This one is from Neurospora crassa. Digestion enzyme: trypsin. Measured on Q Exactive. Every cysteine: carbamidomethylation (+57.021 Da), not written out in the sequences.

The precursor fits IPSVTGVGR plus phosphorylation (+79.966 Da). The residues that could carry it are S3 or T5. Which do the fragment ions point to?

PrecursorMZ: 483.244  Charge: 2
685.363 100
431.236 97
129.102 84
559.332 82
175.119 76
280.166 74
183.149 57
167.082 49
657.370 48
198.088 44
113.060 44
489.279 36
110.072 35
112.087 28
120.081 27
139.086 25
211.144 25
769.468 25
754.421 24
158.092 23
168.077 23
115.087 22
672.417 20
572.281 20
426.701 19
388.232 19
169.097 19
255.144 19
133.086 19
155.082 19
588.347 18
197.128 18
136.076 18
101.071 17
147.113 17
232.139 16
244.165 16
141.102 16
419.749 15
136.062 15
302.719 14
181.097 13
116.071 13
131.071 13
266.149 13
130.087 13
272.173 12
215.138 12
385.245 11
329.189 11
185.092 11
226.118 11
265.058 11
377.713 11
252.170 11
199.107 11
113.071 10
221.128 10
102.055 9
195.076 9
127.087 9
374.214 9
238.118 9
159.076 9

The peptide is IPS[Phospho]VTGVGR; the site is S3. Judged by y(5) at 489.279 and y(6) at 588.347, the fit is to S3 and not to T5.

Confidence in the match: almost certain
Peaks accounted for:
R-NH3 immonium 112.09
y(1)-NH3 158.09
y(1) 175.12
a(2) 183.15
b(2) 211.14
y(2) 232.14
b(3)-H3PO4 280.17
y(7)-H3PO4++ 329.19
y(8)-H3PO4++ 377.71
y(4) 388.23
y(8)++ 426.70
y(5) 489.28
y(6) 588.35
y(7)-H3PO4 657.37
y(8)-H3PO4 754.42